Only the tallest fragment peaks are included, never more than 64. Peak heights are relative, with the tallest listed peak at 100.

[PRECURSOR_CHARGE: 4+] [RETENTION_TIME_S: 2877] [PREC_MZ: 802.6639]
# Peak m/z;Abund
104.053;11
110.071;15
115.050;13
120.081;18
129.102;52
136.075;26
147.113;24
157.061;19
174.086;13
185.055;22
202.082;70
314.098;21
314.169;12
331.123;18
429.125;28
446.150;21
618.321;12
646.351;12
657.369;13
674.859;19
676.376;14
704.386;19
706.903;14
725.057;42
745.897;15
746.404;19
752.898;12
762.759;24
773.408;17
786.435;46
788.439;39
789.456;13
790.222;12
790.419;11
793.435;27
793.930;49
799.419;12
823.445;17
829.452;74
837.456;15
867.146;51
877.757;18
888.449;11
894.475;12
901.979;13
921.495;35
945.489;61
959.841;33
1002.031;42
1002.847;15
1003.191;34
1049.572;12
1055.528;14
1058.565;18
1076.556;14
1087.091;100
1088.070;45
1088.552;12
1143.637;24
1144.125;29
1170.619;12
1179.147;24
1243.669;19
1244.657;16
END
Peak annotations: y20++ (1087.091); y23+++ (829.452); b2 (202.082); y17++ (945.489); y1-H2O (129.102); y24+++ (867.146); y22+++ (786.435); y18++ (1002.031); y20+++ (725.057); y25+++ (921.495); y27+++ M+1 (1003.191); y26+++ (959.841); b4-NH3 (429.125); immonium Y (136.075); y22++ (1179.147); y21+++ (762.759); y1 (147.113); y21++ (1143.637); b2-NH3 (185.055); b4 (446.150); b3-NH3 (314.098); y23++ (1243.669); y19++ (1058.565); b3 (331.123); y14++ (773.408); y27+++ (1002.847); y15++ (837.456); a2 (174.086); y16++ (901.979); internal LEA (314.169); y19-H2O++ (1049.572); y22-NH3++ (1170.619); immonium M (104.053)
Match: SNEDYLEAIGLLSEKNGTAQVRDIAEMLK
ID confidence: 99%
Modifications: none; Calculated monoisotopic mass: 3206.6129 Da; Backbone bonds with an ion: 15 of 28; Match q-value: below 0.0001; From protein: Transcriptional regulator MntR (Amuc_0246, B2UME0); Species: Akkermansia muciniphila; Order taken from the database: S1-N2, N16-L28

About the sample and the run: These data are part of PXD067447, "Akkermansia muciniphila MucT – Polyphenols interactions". organism=Akkermansia muciniphila ATCC BAA-835. Peptides were produced with trypsin as the protease. Instrument: Orbitrap Exploris 480 (fragmentation by HCD).